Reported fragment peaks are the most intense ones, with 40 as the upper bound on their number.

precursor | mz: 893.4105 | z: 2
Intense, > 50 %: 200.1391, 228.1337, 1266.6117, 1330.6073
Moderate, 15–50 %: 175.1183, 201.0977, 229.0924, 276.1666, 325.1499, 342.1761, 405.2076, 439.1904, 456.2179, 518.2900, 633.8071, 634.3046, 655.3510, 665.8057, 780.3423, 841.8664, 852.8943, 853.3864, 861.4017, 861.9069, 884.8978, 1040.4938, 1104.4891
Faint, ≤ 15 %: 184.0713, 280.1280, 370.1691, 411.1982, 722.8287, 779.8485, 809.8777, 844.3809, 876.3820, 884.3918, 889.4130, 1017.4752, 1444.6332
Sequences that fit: {"NLNNPESQSM(+15.99)HLETR": "99%"}
PTMs: oxidation on M10
Calculated monoisotopic mass: 1784.8112 Da
Precursor mass error: -2.6 ppm
Bonds covered: 10 of 14
Source protein: Eukaryotic translation initiation factor 3 subunit A (EIF3A, Q14152)
Protein positions: 219-233
Taxon: Homo sapiens
Order not fixed by the main ion series: N1-L2, P5-S7, S9-M10
Peak assignments:
* 175.12 = y1
* 200.14 = a2
* 201.10 = NN-CO internal
* 228.13 = b2
* 229.09 = NN internal
* 276.17 = y2
* 325.15 = b3-NH3
* 342.18 = b3
* 405.21 = y3
* 439.19 = b4-NH3
* 456.22 = b4
* 518.29 = y4
* 633.81 = y11-CH4SO²⁺
* 634.30 = y11-CH4SO²⁺ iso1
* 655.35 = y5
* 665.81 = y11²⁺
* 722.83 = y12²⁺
* 779.85 = y13²⁺
* 884.90 = precursor-NH3²⁺
* 889.41 = y7
* 1017.48 = y8
* 1266.61 = y11-CH4SO
* 1330.61 = y11
* 1444.63 = y12

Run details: Taxon: Homo sapiens. The sample: strain: primary erythroid progenitor (CFU-E) cells; material: whole cell lysate; clinical group: healthy donor; treatment: unstimulated, growth factor deprived; method: label-free LC-MS/MS, Q Exactive. Ion dissociation was performed by HCD.